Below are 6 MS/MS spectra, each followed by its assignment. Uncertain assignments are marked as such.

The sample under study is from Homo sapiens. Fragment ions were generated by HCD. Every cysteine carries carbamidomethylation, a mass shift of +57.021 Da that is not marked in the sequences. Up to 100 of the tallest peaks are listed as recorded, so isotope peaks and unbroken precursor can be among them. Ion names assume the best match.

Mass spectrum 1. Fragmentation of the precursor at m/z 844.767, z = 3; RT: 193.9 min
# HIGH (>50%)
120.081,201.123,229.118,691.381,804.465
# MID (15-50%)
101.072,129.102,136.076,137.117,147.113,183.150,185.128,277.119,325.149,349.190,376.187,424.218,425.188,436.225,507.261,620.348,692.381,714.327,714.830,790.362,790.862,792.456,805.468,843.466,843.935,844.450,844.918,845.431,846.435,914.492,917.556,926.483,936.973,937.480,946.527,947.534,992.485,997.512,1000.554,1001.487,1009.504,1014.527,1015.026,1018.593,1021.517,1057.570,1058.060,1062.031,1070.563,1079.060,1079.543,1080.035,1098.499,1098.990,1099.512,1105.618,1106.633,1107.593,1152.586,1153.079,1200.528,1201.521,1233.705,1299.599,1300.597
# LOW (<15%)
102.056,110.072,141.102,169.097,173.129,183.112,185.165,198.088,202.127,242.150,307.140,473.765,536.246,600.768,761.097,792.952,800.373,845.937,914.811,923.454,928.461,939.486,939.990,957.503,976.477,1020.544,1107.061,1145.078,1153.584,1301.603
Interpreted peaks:
y(1) 147.113
y(3) 349.190
y(4) 436.225
y(5) 507.261
y(6) 620.348
y(7) 691.381
y(8) 804.465
y(9) 917.556
y(10) 1018.593
y(11) 1105.618
y(12) 1233.705
y(18)++ 957.503
y(19)++ 1014.527
y(20)++ 1079.060
y(21)++ 1152.586
b(2) 229.118
b(3) 376.187
b(10) 1200.528
b(10)++ 600.768
b(11) 1299.599
b(12)++ 714.327
y(1)-H2O 129.102
a(2) 201.123
internal LA 185.128
internal FE 277.119
imm. Q 101.072
imm. E 102.056
imm. H 110.072
imm. F 120.081
a(2) isotope 202.127
y(7) isotope 692.381
b(12)++ isotope 714.830
y(8) isotope 805.468
y(19)++ isotope 1015.026
y(21)++ isotope 1153.079
y(21)++ 2nd isotope 1153.584
b(10) isotope 1201.521
b(11) isotope 1300.597
b(11) 2nd isotope 1301.603
Call: DLFENTNHTQVQSTLLALASMAK, probability 0.99

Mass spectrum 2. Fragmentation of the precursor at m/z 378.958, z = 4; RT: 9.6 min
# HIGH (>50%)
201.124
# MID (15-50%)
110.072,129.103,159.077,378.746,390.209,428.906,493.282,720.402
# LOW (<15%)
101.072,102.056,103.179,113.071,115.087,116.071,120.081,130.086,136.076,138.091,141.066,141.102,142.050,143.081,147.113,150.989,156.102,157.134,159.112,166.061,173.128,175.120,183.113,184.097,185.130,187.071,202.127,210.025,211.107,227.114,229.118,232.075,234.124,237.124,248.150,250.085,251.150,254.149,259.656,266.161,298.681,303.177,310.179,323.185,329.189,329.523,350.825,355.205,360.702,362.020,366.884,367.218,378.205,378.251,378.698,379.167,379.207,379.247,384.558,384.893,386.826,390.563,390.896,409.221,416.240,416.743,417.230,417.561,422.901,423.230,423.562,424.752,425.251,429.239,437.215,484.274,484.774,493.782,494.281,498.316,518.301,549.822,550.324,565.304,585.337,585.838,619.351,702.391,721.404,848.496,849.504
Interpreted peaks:
y(1) 175.120
y(2) 303.177
y(3) 390.209
y(4) 518.301
y(4)++ 259.656
y(5) 619.351
y(5)++ 310.179
y(6) 720.402
y(6)++ 360.702
y(7) 848.496
y(7)++ 424.752
y(8)++ 493.282
y(8)+++ 329.189
y(9)++ 549.822
y(9)+++ 366.884
y(10)++ 585.337
y(10)+++ 390.563
y(11)+++ 428.906
b(2) 229.118
y(6)-H2O 702.391
y(7)-NH3++ 416.240
y(8)-H2O++ 484.274
b(2)-H2O 211.107
a(2) 201.124
internal AL-CO 157.134
internal N(+0.98)A-CO 159.077
internal AL 185.130
internal N(+0.98)A 187.071
internal LH 251.150
internal HK 266.161
internal LHK 379.247
internal N(+0.98)ALH 437.215
imm. Q 101.072
imm. H 110.072
a(2) isotope 202.127
y(8)+++ isotope 329.523
y(9)+++ isotope 367.218
y(10)+++ isotope 390.896
y(7)-NH3++ isotope 416.743
y(7)++ isotope 425.251
y(11)+++ isotope 429.239
y(8)-H2O++ isotope 484.774
y(8)++ isotope 493.782
y(8)++ 2nd isotope 494.281
y(9)++ isotope 550.324
y(10)++ isotope 585.838
y(6) isotope 721.404
y(7) isotope 849.504
Call: DLN(+0.98)ALHKTTKSQR, probability 0.99

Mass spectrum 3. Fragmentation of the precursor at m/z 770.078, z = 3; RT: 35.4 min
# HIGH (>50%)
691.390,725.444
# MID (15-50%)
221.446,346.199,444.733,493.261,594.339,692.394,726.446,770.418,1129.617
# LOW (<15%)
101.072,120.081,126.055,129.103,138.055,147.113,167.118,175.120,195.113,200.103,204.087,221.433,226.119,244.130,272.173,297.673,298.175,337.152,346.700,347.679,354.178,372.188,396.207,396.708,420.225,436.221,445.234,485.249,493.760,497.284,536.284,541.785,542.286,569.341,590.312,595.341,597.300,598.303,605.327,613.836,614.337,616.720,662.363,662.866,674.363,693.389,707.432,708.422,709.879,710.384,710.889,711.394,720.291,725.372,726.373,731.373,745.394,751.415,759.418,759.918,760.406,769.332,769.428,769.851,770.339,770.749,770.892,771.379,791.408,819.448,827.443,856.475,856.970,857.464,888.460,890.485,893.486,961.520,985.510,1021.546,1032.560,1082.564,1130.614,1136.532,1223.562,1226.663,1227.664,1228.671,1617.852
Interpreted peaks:
y(1) 175.120
y(2) 272.173
y(5) 497.284
y(6) 594.339
y(6)++ 297.673
y(7) 691.390
y(7)++ 346.199
y(8) 819.448
y(9) 890.485
y(10) 961.520
y(11) 1032.560
y(12) 1129.617
y(13) 1226.663
y(13)++ 613.836
y(14)++ 662.363
y(15)++ 710.889
y(16)++ 759.418
y(18)++ 856.475
b(2) 244.130
b(3) 372.188
b(5) 597.300
b(6)++ 347.679
b(7) 791.408
b(7)++ 396.207
b(8) 888.460
b(8)++ 444.733
b(9) 985.510
b(9)++ 493.261
b(10) 1082.564
b(10)++ 541.785
b(11)++ 590.312
b(13)++ 674.363
b(14)++ 709.879
b(15)++ 745.394
b(16) 1617.852
y(13)-NH3++ 605.327
b(2)-H2O 226.119
b(3)-H2O 354.178
b(8)-NH3++ 436.221
internal PP-CO 167.118
internal PP 195.113
internal AQ 200.103
internal PQPP 420.225
internal PPAAAQ 536.284
imm. Q 101.072
y(6)++ isotope 298.175
y(7)++ isotope 346.700
b(7)++ isotope 396.708
b(8)++ isotope 445.234
b(9)++ isotope 493.760
b(10)++ isotope 542.286
y(6) isotope 595.341
b(5) isotope 598.303
y(13)++ isotope 614.337
y(14)++ isotope 662.866
y(7) isotope 692.394
b(14)++ isotope 710.384
y(15)++ isotope 711.394
y(16)++ isotope 759.918
y(18)++ isotope 856.970
y(18)++ 2nd isotope 857.464
y(12) isotope 1130.614
y(13) isotope 1227.664
y(13) 2nd isotope 1228.671
Call: N(+0.98)KQPQPPPPPPPAAAQPPPGAPR, probability 0.90 / NKQ(+0.98)PQPPPPPPPAAAQPPPGAPR, probability 0.10
The doubt is over which residue is modified.

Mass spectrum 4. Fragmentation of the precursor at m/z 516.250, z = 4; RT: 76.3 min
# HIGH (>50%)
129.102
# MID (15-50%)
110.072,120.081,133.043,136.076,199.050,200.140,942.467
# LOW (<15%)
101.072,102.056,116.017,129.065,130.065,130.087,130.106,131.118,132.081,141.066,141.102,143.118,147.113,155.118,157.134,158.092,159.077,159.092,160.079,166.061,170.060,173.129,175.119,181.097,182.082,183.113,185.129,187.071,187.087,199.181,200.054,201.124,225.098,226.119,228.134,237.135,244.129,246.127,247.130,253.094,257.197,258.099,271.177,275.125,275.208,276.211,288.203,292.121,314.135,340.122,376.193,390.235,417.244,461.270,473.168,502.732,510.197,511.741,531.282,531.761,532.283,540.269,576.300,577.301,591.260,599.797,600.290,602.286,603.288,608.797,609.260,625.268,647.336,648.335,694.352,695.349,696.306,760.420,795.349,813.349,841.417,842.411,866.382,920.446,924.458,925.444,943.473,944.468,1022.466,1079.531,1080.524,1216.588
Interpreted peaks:
y(1) 175.119
y(2) 288.203
y(3) 417.244
y(4) 531.282
y(5) 694.352
y(6) 841.417
y(7) 942.467
y(8) 1079.531
y(8)++ 540.269
y(9) 1216.588
y(9)++ 608.797
y(1)-NH3 158.092
y(2)-NH3 271.177
y(7)-H2O 924.458
y(7)-NH3 925.444
y(8)-NH3++ 531.761
y(9)-H2O++ 599.797
y(9)-NH3++ 600.290
precursor-H2O++++ 511.741
imm. E 102.056
imm. H 110.072
imm. F 120.081
imm. Y 136.076
imm. W 159.092
y(4) isotope 532.283
y(5) isotope 695.349
y(7) isotope 943.473
y(7) 2nd isotope 944.468
Call: (+43.01)-DMEKIWHHTFYNELR, probability 0.90

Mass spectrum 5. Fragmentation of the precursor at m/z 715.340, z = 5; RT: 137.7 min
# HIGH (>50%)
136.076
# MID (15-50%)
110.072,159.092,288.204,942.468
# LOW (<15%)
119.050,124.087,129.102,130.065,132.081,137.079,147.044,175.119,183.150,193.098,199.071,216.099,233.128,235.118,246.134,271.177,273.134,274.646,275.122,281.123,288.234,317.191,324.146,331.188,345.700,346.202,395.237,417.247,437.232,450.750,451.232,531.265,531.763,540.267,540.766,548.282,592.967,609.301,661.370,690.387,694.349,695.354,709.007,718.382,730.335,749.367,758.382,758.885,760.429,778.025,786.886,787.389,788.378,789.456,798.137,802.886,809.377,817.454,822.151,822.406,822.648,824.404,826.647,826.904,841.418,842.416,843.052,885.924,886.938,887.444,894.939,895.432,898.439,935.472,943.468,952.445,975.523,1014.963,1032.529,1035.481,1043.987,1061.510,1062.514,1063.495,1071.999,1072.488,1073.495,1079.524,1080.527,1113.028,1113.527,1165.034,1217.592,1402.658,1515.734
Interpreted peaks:
y(1) 175.119
y(2) 288.204
y(3) 417.247
y(5) 694.349
y(6) 841.418
y(7) 942.468
y(8) 1079.524
y(8)++ 540.267
y(10) 1402.658
y(11) 1515.734
y(11)++ 758.382
y(2)-NH3 271.177
y(6)-NH3 824.404
y(8)-H2O 1061.510
y(8)-H2O++ 531.265
y(11)-H2O++ 749.367
internal HH 275.122
internal WH 324.146
internal IWH 437.232
imm. H 110.072
imm. Y 136.076
imm. W 159.092
imm. Y isotope 137.079
y(8)-H2O++ isotope 531.763
y(8)++ isotope 540.766
y(5) isotope 695.354
y(11)++ isotope 758.885
y(6) isotope 842.416
y(7) isotope 943.468
y(8)-H2O isotope 1062.514
y(8) isotope 1080.527
Call: KYPIEHGIVTN(+0.98)WDDMEKIWHHTFYNELR, probability 0.55 / KYPIEHGIVTNWDDMEKIWHHTFYNELR at M+1, probability 0.35
Deamidation and a 13C precursor both add about 1 Da.

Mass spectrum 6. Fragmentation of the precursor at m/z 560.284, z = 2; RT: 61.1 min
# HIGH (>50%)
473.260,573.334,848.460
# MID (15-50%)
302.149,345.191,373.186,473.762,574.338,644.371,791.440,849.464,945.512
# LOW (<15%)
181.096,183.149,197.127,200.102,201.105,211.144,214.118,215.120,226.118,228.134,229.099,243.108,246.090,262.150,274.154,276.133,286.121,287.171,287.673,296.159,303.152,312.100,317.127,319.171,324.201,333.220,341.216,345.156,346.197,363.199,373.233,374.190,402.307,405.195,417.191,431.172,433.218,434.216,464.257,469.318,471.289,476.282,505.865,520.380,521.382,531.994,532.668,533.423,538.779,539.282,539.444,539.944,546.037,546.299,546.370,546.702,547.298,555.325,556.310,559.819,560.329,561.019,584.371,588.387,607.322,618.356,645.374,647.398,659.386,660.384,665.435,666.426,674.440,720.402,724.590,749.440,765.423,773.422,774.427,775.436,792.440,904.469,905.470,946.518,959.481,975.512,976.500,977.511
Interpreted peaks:
y(2) 262.150
y(3) 363.199
y(4) 476.282
y(5) 573.334
y(5)++ 287.171
y(6) 644.371
y(7) 791.440
y(8) 848.460
y(9) 945.512
y(9)++ 473.260
y(3)-H2O 345.191
y(5)-H2O 555.325
y(5)-NH3 556.310
y(7)-H2O 773.422
y(9)-H2O++ 464.257
internal PL-CO 183.149
internal PL 211.144
internal GFA 276.133
internal PGF 302.149
internal PGFA 373.186
y(5)++ isotope 287.673
internal PGF isotope 303.152
y(3)-H2O isotope 346.197
internal PGFA isotope 374.190
y(9)++ isotope 473.762
y(5) isotope 574.338
y(6) isotope 645.374
y(7) isotope 792.440
y(8) isotope 849.464
y(9) isotope 946.518
Call: (+43.01)-MPGFAPLTSR, probability 0.99